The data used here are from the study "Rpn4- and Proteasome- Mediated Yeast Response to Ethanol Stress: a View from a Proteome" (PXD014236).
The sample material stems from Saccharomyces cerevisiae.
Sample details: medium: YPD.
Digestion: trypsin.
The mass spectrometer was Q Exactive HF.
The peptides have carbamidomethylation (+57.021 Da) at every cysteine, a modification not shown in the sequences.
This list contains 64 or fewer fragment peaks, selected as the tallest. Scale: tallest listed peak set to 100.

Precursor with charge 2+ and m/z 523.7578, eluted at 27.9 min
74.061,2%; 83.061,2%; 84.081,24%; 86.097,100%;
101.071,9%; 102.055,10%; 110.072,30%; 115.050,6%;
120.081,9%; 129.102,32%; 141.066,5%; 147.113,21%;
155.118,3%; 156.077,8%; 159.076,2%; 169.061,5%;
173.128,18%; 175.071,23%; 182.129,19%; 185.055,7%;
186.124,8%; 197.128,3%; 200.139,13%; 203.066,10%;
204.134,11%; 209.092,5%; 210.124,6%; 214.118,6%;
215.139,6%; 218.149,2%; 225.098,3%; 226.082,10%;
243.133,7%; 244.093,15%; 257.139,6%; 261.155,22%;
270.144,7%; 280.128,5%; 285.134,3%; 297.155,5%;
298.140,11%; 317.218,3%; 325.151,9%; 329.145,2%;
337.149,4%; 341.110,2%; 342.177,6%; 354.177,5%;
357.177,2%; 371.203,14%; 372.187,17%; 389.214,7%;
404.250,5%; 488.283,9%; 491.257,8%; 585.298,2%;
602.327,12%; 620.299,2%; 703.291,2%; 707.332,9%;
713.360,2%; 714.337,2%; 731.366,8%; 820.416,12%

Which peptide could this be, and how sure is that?
DSLENVQNK, confident, 99%

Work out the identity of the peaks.
* 84.081 = K-NH3 immonium
* 86.097 = L/I immonium
* 101.071 = Q immonium
* 102.055 = E immonium
* 129.102 = y(1)-H2O
* 147.113 = y(1)
* 175.071 = a(2)
* 185.055 = b(2)-H2O
* 203.066 = b(2)
* 261.155 = y(2)
* 298.140 = b(3)-H2O
* 342.177 = internal NVQ
* 357.177 = internal LEN
* 371.203 = y(3)-H2O
* 372.187 = y(3)-NH3
* 389.214 = y(3)
* 488.283 = y(4)
* 585.298 = y(5)-NH3
* 602.327 = y(5)
* 713.360 = y(6)-H2O
* 714.337 = y(6)-NH3
* 731.366 = y(6)

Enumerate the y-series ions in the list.
y1, y2, y3, y4, y5 and y6.

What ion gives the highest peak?
That peak, m/z 86.097, is L/I immonium: the immonium ion of leucine or isoleucine.

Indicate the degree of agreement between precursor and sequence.
theoretical_mz=523.7593; error=-2.8 ppm.

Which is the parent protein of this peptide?
GTP-binding protein RHO3 (RHO3, Q00245), residues 101 to 109.